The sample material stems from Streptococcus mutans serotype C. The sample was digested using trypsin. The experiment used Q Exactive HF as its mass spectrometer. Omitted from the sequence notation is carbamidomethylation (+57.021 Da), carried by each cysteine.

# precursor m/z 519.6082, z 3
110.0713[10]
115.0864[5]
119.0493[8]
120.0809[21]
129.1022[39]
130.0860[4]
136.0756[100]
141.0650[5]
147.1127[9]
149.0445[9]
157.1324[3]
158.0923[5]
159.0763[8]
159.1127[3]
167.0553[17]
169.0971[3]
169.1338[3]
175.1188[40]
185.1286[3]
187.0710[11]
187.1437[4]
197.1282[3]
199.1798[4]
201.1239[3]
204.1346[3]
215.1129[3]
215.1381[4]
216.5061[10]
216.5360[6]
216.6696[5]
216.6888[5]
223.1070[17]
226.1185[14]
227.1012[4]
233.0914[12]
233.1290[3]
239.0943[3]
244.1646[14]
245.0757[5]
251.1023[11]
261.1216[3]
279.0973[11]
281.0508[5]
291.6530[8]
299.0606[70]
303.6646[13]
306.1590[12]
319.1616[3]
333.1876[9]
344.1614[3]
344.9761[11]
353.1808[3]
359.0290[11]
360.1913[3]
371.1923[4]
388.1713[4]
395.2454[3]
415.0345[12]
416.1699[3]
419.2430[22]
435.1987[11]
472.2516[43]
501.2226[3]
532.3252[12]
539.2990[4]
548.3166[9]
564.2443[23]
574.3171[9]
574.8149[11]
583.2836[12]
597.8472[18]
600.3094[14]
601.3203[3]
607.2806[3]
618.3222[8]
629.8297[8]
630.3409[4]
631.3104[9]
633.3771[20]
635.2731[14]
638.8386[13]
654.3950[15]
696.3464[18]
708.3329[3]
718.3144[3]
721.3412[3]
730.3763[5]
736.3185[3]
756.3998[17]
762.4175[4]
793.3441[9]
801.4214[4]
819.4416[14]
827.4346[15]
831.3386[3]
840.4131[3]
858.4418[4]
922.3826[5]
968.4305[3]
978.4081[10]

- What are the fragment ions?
  175.1188 is y1, 472.2516 is y4, 600.3094 is y5, 756.3998 is y7, 827.4346 is y8, 371.1923 is b3, 631.3104 is b5, 730.3763 is b6, 801.4214 is b7, 858.4418 is b8, 158.0923 is y1-NH3, 583.2836 is y5-NH3, 291.6530 is y5-H2O 2+, 353.1808 is b3-H2O, 360.1913 is int(PYV), 136.0756 is immonium Y

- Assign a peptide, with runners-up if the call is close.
  QIEPYVAGVQPAER
Posterior probability: 0.99
Apparently also in the isolation window: RYDEATGETLLMR/3 at m/z 518.92, with 306.1590 is y2, 419.2430 is y3, 435.1987 is b3, 532.3252 is y4, 564.2443 is b4, 633.3771 is y5, 762.4175 is y6, 793.3441 is b7, 819.4416 is y7